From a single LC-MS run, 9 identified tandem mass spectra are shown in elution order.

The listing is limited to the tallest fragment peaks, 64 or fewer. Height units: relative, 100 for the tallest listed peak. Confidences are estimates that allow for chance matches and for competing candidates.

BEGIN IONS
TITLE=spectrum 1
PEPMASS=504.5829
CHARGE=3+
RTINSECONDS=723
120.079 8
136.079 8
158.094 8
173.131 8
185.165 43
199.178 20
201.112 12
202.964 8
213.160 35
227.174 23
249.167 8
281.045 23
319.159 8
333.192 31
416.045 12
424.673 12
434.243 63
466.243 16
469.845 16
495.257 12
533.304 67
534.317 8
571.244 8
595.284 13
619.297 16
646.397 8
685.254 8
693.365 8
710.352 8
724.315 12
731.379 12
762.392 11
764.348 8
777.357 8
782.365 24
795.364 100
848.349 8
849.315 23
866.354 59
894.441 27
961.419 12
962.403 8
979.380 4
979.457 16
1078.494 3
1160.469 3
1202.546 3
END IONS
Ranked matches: {"QKSEDYDIVTGTR": "probable, 90%"}
Monoisotopic mass: 1510.7264 Da | Cleavages seen: 4 of 12 | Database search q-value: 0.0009
Assignments:
120.079	b_2-18^2
136.079	imm Y
158.094	y_1-17
333.192	y_3
424.673	b_7-18^2
434.243	y_4
533.304	y_5
571.244	b_5-17
619.297	y_11-18^2
646.397	y_6
848.349	b_7-18
849.315	b_7-17
866.354	b_7
961.419	b_8-18
962.403	b_8-17
979.457	b_8
1078.494	b_9

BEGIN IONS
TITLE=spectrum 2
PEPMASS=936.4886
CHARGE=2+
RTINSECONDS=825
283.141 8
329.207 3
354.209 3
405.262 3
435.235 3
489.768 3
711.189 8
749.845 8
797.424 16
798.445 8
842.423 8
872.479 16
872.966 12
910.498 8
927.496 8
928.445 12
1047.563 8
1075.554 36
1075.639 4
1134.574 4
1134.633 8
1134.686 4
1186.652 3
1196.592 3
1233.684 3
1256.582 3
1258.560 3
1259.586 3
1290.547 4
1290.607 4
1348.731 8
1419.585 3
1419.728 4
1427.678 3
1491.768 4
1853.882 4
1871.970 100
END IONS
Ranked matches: {"GAPGVAADVSHIPTHSTVR": "probable, 90%"}
Monoisotopic mass: 1870.9650 Da | Cleavages seen: 6 of 18 | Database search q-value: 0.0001
Assignments:
283.141	b_4
435.235	b_6-18
797.424	y_7
910.498	y_8
927.496	p-18^2
1047.563	y_9
1075.554	b_12
1233.684	y_11
1419.728	y_13
1871.970	p

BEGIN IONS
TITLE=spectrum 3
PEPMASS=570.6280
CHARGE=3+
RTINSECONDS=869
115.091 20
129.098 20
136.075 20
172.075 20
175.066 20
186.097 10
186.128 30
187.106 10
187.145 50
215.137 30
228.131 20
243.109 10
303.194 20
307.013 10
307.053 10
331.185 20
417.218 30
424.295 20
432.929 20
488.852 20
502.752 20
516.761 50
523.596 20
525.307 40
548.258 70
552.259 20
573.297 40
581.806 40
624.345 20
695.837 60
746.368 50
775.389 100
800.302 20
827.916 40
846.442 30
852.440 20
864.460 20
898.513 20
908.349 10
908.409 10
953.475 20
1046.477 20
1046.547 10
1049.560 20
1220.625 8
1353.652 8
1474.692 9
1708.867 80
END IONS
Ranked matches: {"HLGKVEEAANIMNAGR": "probable, 90%"}
Monoisotopic mass: 1708.8679 Da | Cleavages seen: 4 of 15 | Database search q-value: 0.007
Assignments:
243.109	internal-NAG
417.218	y_4
516.761	b_10-17^2
548.258	y_5
573.297	b_11-17^2
581.806	b_11^2
695.837	b_13-17^2
775.389	y_7
846.442	y_8
864.460	b_8

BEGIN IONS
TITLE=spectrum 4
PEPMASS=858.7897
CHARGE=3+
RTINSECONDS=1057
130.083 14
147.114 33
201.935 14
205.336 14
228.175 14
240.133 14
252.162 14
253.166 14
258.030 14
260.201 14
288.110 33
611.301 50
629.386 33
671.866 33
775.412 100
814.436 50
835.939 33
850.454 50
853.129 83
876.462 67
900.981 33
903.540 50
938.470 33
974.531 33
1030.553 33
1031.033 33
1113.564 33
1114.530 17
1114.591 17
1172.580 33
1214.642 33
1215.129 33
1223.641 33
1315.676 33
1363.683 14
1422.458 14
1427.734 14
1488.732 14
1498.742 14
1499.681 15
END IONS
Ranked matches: {"KTGEVLADGIEKTEQVTPTTETVK": "probable, 90%"}
Monoisotopic mass: 2573.3436 Da | Cleavages seen: 9 of 23 | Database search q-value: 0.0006
Assignments:
147.114	y_1
671.866	b_13^2
775.412	y_7
814.436	b_8
853.129	p-17^3
876.462	y_8
938.470	y_17^2
1030.553	y_19^2
1113.564	b_11
1214.642	b_23^2
1215.129	y_23-17^2
1223.641	y_23^2
1315.676	y_12-18

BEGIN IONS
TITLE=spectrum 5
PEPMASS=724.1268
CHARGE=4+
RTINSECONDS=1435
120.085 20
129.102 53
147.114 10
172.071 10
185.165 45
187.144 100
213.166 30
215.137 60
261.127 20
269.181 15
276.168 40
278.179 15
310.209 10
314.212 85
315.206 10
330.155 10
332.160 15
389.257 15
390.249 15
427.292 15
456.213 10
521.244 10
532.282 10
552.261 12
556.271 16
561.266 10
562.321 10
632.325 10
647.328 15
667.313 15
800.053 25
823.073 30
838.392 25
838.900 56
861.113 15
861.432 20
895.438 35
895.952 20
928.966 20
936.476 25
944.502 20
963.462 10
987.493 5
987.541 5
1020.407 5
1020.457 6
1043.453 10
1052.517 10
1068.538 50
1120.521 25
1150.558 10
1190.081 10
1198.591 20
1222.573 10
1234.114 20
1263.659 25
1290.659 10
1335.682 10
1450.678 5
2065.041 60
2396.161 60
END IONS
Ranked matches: {"TLVIAPYYTTHEQLSEEEKVASGVTK": "probable, 90%"}
Monoisotopic mass: 2892.4757 Da | Cleavages seen: 9 of 25 | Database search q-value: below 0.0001
Assignments:
129.102	y_1-18
147.114	y_1
187.144	a_2
215.137	b_2
314.212	b_3
332.160	internal-APY
427.292	b_4
562.321	y_6
632.325	y_12^2
823.073	y_22^3
936.476	y_17^2
1068.538	y_19^2
1190.081	y_21-17^2
1198.591	y_21^2
1234.114	y_22^2
1263.659	y_12
1290.659	y_23^2
2396.161	y_21

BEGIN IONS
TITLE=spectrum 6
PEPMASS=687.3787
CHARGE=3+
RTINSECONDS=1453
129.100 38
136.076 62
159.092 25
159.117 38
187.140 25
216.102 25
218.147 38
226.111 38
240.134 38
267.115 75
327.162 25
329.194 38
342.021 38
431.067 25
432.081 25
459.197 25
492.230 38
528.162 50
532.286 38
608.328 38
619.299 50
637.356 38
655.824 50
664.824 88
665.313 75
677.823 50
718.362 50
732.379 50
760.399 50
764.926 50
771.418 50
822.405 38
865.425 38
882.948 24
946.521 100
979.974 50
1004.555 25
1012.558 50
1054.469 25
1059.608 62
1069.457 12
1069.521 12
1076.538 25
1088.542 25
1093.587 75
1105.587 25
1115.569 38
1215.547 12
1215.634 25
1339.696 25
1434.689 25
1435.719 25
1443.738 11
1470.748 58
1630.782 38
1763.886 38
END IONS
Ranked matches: {"GRDKLNSPVFTLLSGQEAK": "probable, 90%"}
Monoisotopic mass: 2059.1062 Da | Cleavages seen: 8 of 18 | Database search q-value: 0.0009
Assignments:
129.100	y_1-18
218.147	y_2
608.328	b_11^2
619.299	y_6
732.379	y_7
764.926	b_14^2
771.418	b_7
946.521	y_9
1093.587	y_10
1215.634	b_11

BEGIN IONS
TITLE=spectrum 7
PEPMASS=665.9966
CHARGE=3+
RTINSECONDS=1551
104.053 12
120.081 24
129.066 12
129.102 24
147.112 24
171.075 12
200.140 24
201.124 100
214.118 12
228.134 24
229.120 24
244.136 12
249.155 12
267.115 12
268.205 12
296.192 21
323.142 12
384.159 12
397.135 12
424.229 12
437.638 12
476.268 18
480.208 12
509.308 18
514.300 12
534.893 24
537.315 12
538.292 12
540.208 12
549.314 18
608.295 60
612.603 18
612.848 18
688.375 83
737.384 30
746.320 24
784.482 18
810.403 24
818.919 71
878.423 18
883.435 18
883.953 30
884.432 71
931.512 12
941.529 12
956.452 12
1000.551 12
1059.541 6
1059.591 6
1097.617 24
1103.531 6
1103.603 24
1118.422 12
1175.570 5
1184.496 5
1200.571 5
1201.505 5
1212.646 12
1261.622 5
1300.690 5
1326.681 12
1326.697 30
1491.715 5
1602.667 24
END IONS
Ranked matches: {"DIMYFNDPTDGKPLLEK": "confident, 99%"}
Monoisotopic mass: 1994.9659 Da | Cleavages seen: 9 of 16 | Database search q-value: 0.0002
Assignments:
104.053	imm M
120.081	imm F
129.102	y_1-18
147.112	y_1
201.124	a_2
229.120	b_2
540.208	internal-YFND
549.314	y_10^2
737.384	y_13^2
784.482	y_7
810.403	y_14-17^2
818.919	y_14^2
884.432	y_15^2
1000.551	y_9
1097.617	y_10
1212.646	y_11
1326.697	y_12

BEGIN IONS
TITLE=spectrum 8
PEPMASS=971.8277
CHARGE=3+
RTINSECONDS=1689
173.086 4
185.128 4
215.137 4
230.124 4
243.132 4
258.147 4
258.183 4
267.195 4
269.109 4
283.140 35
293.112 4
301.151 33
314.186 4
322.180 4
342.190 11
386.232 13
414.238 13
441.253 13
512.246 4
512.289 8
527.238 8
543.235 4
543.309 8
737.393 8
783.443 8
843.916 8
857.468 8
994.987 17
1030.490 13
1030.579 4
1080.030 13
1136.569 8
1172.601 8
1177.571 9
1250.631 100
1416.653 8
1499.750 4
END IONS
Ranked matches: {"ATQLPMIVASSQGGMDIEGVAAKDPDAIK": "probable, 90%"}
Monoisotopic mass: 2912.4623 Da | Cleavages seen: 9 of 28 | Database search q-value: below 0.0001
Assignments:
185.128	internal-AI
215.137	internal-IE-28
243.132	internal-IE
283.140	b_3-18
301.151	b_3
414.238	b_4
441.253	internal-PMIV
512.289	internal-PMIVA
543.309	y_5
737.393	b_7-18
843.916	y_17^2
857.468	y_8
994.987	y_20^2
1030.490	y_21^2
1080.030	y_22^2
1136.569	y_23^2
1177.571	b_24-17^2
1250.631	y_25^2

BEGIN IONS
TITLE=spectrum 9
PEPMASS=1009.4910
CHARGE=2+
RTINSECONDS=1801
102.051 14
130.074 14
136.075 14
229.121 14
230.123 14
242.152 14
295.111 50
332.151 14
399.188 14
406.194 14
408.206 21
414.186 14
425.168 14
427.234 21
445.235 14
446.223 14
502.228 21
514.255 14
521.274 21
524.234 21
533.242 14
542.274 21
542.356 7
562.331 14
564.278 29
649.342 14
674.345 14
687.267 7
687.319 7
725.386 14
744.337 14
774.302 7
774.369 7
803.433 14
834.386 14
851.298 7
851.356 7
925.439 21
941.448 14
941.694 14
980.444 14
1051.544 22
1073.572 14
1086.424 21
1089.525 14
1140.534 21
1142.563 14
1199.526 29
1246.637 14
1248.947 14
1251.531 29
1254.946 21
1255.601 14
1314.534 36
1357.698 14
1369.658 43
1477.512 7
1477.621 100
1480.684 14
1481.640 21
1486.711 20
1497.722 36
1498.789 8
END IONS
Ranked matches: {"YMILQSDLEEAYTSQVK": "probable, 90%"}
Monoisotopic mass: 2016.9714 Da | Cleavages seen: 5 of 16 | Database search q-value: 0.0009
Assignments:
136.075	imm Y
295.111	b_2
521.274	b_4
562.331	y_5
649.342	b_5
725.386	y_6
834.386	b_7-17
1369.658	y_12
1480.684	y_13-17
1497.722	y_13

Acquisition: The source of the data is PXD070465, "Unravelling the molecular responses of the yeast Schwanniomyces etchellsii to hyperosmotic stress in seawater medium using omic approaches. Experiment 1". The sample: organism: Schwanniomyces etchellsii; strain: CECT 11406; material: yeast cells. Protein digestion was performed with trypsin. Measurements were performed with TripleTOF 6600+ as the instrument.